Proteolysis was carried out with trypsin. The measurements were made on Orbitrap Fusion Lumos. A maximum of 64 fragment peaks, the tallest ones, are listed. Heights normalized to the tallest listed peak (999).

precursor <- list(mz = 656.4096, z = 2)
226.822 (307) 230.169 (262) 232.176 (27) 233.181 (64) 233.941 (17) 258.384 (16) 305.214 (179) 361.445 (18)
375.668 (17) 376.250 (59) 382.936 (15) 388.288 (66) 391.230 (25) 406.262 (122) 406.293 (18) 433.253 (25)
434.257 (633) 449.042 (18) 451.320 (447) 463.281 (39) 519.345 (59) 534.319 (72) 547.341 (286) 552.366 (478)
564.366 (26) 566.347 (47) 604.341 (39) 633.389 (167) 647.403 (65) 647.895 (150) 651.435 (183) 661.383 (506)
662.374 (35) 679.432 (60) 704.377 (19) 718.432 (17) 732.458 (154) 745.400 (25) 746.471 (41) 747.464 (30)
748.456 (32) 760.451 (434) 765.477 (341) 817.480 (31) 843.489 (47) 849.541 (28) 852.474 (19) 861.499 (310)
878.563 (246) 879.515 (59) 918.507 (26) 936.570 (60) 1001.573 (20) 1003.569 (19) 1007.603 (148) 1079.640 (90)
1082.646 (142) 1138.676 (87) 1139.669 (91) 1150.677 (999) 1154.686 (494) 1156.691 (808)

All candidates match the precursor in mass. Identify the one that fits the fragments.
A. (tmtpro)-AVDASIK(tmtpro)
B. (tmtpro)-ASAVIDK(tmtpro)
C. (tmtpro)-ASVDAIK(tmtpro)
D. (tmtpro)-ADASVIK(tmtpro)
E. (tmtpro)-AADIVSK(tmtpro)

Option B. Matched b and y ion counts: 6 for A, 11 for B, 6 for C, 4 for D and 4 for E.

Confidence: high
Assignments: {"y1": 451.320, "b6": 861.499, "tag ion": 305.214, "b4": 633.389, "precursor-NH3++": 647.895, "b3": 534.319, "precursor-H2O++": 647.403, "y3": 679.432, "y6": 936.570, "b1": 376.250, "b6-H2O": 843.489, "y2": 566.347, "b5": 746.471, "b2": 463.281, "y5": 849.541}